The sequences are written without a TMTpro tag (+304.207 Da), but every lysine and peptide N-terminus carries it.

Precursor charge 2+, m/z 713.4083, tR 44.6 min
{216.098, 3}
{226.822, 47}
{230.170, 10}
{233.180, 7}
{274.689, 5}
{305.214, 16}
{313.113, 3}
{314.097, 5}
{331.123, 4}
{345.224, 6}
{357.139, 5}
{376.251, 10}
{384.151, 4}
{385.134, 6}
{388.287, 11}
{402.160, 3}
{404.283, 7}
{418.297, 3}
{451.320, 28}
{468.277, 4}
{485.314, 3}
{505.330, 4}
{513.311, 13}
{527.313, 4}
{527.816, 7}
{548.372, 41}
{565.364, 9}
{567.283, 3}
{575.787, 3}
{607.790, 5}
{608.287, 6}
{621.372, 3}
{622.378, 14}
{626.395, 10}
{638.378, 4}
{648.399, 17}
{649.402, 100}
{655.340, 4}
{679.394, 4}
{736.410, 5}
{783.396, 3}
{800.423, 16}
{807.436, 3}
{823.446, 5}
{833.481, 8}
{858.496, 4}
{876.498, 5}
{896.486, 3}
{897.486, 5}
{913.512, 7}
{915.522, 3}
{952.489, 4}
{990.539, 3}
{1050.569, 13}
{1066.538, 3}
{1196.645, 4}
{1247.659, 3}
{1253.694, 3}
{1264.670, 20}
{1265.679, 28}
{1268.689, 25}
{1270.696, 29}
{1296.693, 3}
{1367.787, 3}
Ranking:
* AHLPQTEGLR (high)
Modifications: only the fixed ones
Formula: C56[13C]7H105N17[15N]2O18
Monoisotopic mass: 1424.8061 Da
Matched intensity: 15%
Bonds covered: 4 of 9
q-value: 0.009
Protein: Predicted hydrolase or acyltransferase (Bd3483, Q6MHQ7)
Observed mass: 1424.802 Da
Order taken from the database: P4-E7, G8-R10
Matched peaks:
305.21 tag ion
345.22 y3
376.25 b1
485.31 a2
513.31 b2
626.40 b3
783.40 y7-NH3
800.42 y7
896.49 y8-NH3
913.51 y8
1050.57 y9
Further peaks fit a co-eluting peptide: VTSSGSENM[+15.9949]TSSVPK, 3+, precursor 712.38. Ions: y1 451.32, b2 505.33, y2 548.37, b4 679.39, b6 823.45, b7 952.49, b8 1066.54

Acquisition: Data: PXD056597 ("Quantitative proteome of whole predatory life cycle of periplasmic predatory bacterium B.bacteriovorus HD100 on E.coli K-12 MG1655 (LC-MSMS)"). Sample origin: Bdellovibrio bacteriovorus HD100. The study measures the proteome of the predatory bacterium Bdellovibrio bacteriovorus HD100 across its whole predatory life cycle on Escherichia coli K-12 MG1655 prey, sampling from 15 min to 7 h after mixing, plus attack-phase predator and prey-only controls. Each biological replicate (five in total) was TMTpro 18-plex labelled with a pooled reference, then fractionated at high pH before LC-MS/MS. Sample conditions: strain: HD100 and K-12 MG1655; material: cell pellet; genotype: wild type; medium: Ca/HEPES buffer. The proteins had been digested by trypsin. These spectra were measured on Orbitrap Fusion Lumos.